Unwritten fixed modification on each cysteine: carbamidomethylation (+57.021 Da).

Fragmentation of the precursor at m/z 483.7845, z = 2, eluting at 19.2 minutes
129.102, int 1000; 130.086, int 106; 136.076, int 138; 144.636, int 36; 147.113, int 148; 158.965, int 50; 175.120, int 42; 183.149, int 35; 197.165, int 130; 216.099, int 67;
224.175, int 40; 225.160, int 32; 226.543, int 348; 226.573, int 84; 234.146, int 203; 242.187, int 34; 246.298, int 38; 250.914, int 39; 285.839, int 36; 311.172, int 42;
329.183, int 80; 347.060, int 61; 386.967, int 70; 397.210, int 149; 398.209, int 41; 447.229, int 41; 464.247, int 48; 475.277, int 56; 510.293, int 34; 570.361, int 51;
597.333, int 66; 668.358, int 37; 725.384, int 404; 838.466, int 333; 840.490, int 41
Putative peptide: KLGASLYSK
P(correct): 99%
Modified residues: none
Precursor mass error: -0.1 ppm
Matched intensity: 72%
Bond coverage: 8 of 8
Measured neutral mass: 965.554 Da
Order not shown by the fragments: none
Marked peaks:
m/z 129.102: y1-H2O
m/z 130.086: y1-NH3
m/z 136.076: Y immonium
m/z 147.113: y1
m/z 216.099: internal-GAS
m/z 224.175: b2-H2O
m/z 225.160: b2-NH3
m/z 234.146: y2
m/z 242.187: b2
m/z 329.183: internal-LGAS
m/z 397.210: y3
m/z 475.277: p-NH3^2+
m/z 510.293: y4
m/z 570.361: b6
m/z 597.333: y5
m/z 668.358: y6
m/z 725.384: y7
m/z 838.466: y8

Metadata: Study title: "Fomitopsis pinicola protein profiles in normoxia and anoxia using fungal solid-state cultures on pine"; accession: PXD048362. The sample is from Fomitopsis pinicola. Digested with trypsin. Tandem mass spectra were obtained on Orbitrap Exploris 480.